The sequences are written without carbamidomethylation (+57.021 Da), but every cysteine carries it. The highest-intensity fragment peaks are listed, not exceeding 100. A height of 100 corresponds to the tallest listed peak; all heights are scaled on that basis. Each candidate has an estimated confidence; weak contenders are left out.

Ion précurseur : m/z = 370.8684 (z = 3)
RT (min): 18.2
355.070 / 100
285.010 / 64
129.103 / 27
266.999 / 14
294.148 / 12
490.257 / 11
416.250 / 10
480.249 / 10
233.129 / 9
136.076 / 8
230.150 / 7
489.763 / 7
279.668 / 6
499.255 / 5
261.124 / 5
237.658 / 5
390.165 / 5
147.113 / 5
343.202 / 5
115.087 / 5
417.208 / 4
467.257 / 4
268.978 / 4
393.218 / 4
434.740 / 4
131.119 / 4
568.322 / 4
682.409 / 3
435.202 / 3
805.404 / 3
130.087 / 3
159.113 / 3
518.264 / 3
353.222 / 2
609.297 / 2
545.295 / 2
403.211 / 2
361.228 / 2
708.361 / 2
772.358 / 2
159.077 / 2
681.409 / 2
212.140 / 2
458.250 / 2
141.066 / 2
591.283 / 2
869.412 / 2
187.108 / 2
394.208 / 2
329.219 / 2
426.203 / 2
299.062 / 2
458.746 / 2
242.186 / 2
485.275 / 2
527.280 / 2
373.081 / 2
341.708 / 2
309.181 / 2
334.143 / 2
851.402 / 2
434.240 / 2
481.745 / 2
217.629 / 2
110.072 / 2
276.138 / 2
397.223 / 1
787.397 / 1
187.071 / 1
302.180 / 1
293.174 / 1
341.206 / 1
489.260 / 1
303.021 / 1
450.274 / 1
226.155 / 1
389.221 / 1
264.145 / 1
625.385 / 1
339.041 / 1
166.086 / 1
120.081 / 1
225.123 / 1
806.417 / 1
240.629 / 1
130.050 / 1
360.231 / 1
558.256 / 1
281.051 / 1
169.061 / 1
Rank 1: LKPYESVM[+15.9949]K
Posterior probability: 0.99
Mods: oxidation on M8 | Chemical formula: C50H83N11O15S | Bond coverage: 8 of 8 | Protein match: Adenylosuccinate lyase (ADSL, P30566) | Residues: 469-477 | Observed mass: 1109.583 Da | Specificity: one end was not made by the enzyme
Identified fragments: 129.103 y1-H2O | 130.087 y1-NH3 | 136.076 imm Y | 147.113 y1 | 230.150 y2-CH4SO | 240.629 y4²⁺ | 242.186 b2 | 276.138 y2-H2O | 294.148 y2 | 329.219 y3-CH4SO | 393.218 y3 | 403.211 y7-CH4SO²⁺ | 416.250 y4-CH4SO | 426.203 y7-H2O²⁺ | 435.202 y7²⁺ | 467.257 y8-CH4SO²⁺ | 480.249 y4 | 485.275 b4-NH3 | 490.257 y8-H2O²⁺ | 499.255 y8²⁺ | 545.295 y5-CH4SO | 591.283 y5-H2O | 609.297 y5 | 708.361 y6-CH4SO | 772.358 y6 | 805.404 y7-CH4SO | 851.402 y7-H2O | 869.412 y7

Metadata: The origin of the sample is Homo sapiens. Digestion: trypsin. Tandem mass spectra were obtained on Q Exactive by means of HCD fragmentation.